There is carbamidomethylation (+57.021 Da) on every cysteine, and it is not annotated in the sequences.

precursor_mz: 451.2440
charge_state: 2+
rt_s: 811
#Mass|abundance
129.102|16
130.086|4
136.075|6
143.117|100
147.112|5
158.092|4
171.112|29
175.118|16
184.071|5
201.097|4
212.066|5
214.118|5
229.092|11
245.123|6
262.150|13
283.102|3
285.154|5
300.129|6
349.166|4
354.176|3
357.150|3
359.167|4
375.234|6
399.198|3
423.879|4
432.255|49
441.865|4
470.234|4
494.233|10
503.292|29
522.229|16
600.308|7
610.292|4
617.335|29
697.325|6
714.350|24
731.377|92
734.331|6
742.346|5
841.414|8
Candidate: AVNNAGISR (99%)
Mods: none
Molecular formula: C36H64N14O13
Mass error: -4.7 ppm
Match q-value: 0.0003
Neutral mass: 900.473 Da
Fragment assignments:
143.117 → a2
731.377 → y7
432.255 → y4
171.112 → b2
503.292 → y5
617.335 → y6
714.350 → y7-NH3
175.118 → y1
262.150 → y2
229.092 → int(NN)
600.308 → y6-NH3
245.123 → y2-NH3
300.129 → int(NNA)
375.234 → y3
214.118 → int(VN)
285.154 → b3
470.234 → b5
158.092 → y1-NH3
201.097 → int(NN-CO)
357.150 → int(NNAG)
399.198 → b4

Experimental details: Derived from Mus musculus. The sample: strain: C57BL/6J; material: quadriceps muscle; extract: multiplexed kinase inhibitor bead enrichment. Cleavage enzyme: trypsin. Which instrument and fragmentation? Q Exactive HF and HCD.